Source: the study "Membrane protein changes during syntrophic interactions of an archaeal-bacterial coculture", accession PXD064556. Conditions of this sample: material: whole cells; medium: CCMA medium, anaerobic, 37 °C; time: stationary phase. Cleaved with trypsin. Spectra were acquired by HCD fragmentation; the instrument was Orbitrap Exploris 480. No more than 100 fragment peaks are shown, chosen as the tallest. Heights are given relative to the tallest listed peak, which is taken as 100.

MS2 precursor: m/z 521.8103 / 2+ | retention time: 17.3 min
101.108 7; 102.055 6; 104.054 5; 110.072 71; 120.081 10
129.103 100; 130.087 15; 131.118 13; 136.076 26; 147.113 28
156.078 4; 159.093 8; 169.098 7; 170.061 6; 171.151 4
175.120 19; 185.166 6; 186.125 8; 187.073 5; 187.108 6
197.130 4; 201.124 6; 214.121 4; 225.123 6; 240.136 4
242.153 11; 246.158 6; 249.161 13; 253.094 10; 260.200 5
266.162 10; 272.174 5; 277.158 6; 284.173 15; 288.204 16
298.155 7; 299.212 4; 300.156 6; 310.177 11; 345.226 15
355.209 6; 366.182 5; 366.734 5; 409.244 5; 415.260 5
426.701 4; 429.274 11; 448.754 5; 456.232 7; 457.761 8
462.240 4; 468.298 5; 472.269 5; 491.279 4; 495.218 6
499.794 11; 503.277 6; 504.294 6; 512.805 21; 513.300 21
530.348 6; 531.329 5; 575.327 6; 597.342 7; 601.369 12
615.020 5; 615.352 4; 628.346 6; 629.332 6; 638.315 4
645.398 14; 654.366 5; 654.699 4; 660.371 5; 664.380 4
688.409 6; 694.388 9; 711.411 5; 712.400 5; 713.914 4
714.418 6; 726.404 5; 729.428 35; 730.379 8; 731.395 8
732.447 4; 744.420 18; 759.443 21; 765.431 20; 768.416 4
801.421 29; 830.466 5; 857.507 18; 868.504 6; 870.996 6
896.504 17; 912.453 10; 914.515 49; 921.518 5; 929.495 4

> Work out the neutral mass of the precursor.
1041.606 Da, i.e. (m/z − 1.00728) × 2.

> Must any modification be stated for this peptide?
No, none to report.

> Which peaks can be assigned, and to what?
147.113 y1, 284.173 y2, 355.209 y3, 468.298 y4, 597.342 y5, 744.420 y6, 914.515 y8, 457.761 y8(2+), 186.125 b2, 299.212 b3, 575.327 b5, 688.409 b6, 759.443 b7, 896.504 b8, 448.754 b8(2+), 129.103 y1-H2O, 130.087 y1-NH3, 266.162 y2-H2O, 726.404 y6-H2O, 169.098 b2-NH3, 101.108 a1, 868.504 a8, 512.805 prec-H2O(2+), 513.300 prec-NH3(2+), 102.055 imm. E, 110.072 imm. H, 120.081 imm. F

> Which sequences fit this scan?
KGLFELAHK
How sure: 0.99
Further peaks fit a co-eluting peptide: LQATGYVYK (2+, m/z 521.78): 242.153 b2, 310.177 y2, 409.244 y3, 629.332 y5, 730.379 y6, 801.421 y7